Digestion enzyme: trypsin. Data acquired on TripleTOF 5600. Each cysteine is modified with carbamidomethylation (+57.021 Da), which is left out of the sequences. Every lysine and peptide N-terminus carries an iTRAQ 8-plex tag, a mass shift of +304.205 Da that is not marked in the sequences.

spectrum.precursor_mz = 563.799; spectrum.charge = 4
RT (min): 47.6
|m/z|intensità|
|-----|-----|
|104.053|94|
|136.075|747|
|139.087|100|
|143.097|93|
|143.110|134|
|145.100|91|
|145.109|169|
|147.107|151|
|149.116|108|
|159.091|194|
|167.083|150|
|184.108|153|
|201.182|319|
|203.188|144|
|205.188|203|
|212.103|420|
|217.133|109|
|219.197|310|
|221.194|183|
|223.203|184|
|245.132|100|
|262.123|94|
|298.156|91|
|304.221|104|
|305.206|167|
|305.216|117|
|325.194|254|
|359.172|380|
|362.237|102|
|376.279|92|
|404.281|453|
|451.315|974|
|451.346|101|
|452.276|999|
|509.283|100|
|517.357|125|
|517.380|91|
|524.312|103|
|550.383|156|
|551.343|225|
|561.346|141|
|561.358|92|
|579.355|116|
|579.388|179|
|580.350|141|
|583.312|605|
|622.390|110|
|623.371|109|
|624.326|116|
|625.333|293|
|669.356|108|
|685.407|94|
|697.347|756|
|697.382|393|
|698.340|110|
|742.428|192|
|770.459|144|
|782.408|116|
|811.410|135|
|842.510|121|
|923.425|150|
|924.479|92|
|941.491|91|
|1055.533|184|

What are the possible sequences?
  FMNPFNMPNLYQK (0.99)

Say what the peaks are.
* 104.053 = imm. M
* 136.075 = imm. Y
* 451.315 = y1
* 452.276 = b1
* 561.358 = y2-H2O
* 579.388 = y2
* 583.312 = b2
* 669.356 = a3
* 697.347 = b3
* 742.428 = y3
* 941.491 = b5
* 1055.533 = b6

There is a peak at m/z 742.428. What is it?
Assignment for m/z 742.428: y3, i.e. the last 3 residues (YQK), charge 1+.

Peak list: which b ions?
b1, b2, b3, b5 and b6.

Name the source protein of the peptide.
Stress-induced-phosphoprotein 1 (STIP1, A0ABI8AM07), residues 124 to 136.

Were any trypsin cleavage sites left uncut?
Missed cleavages: none.